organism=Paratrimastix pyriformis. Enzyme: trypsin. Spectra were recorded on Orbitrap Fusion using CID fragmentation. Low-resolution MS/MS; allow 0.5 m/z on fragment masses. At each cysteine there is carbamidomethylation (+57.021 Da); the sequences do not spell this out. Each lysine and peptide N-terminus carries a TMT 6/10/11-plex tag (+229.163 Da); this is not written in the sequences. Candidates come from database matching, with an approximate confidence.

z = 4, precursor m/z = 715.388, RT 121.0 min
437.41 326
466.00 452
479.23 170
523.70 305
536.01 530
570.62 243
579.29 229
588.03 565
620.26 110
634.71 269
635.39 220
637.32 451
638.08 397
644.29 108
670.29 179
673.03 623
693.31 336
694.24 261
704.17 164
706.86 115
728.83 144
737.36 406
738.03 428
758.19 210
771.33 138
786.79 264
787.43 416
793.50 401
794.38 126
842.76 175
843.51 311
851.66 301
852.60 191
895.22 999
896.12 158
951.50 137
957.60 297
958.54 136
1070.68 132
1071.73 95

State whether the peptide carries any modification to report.
Negative.

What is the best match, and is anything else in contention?
GVANVTGEISEVEAVEDGPRPFK
ID confidence: firm, 99%

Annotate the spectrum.
y5++ (437.41) | y6++ (466.00) | y8++ (588.03) | y3 (620.26) | y15+++ or b11-H2O++ (634.71) | y9++ (637.32) | b11++ (644.29) | b5 (670.29) | y10++ (673.03) | b12++ (693.31) | y11++ (737.36) | b13++ (758.19) | b6 (771.33) | y12++ (787.43) | b14++ (793.50) | y13++ (851.66) | y14++ (895.22) | y15++ (951.50) | b8 (957.60) | b8 isotope (958.54) | b9 (1070.68) | b9 isotope (1071.73)

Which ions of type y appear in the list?
y3, y5, y6, y8, y9, y10, y11, y12, y13, y14 and y15.

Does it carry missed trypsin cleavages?
Missed sites: 0.